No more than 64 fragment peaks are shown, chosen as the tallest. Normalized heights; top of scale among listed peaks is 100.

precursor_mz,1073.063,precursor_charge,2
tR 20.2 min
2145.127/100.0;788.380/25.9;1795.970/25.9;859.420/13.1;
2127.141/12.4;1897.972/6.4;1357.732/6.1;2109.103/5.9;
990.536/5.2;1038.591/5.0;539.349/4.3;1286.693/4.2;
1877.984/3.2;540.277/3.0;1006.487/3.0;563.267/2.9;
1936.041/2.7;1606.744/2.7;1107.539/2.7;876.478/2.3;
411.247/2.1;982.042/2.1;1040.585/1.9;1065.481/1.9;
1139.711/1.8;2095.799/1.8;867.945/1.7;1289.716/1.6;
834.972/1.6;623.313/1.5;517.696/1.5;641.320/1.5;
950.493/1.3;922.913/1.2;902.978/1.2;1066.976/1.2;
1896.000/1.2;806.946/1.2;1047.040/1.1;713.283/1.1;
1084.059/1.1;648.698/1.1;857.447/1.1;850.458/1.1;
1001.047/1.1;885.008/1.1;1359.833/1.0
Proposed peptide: [Delta:H(2)C(2)]-TGIIKPGM[Oxidation]VVTFAPQNVTTE [doubtful, 35%]
Interpreted peaks: 2145.13 = precursor, 788.38 = y7, 1795.97 = b17, 859.42 = y8, 1357.73 = b13, 990.54 = b19-H2O^2, 1038.59 = b10, 539.35 = b5, 1286.69 = b12, 540.28 = internal-PQNVT, 1006.49 = y9, 563.27 = y5, 1107.54 = y10, 867.95 = y16^2

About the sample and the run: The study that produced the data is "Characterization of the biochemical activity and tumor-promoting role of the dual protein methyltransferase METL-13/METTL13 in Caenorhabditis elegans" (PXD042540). Sample species: Caenorhabditis elegans. The study tests whether the C. elegans METTL13 ortholog METL-13 methylates elongation factor EEF-1A at the N-terminal G2 and at K55, as the human enzyme does. EEF-1A was enriched from wild-type and metl-13(tm6870) mutant worm extracts, and its methylation was measured by LC-MS/MS. Protease for the digest: Glu-C.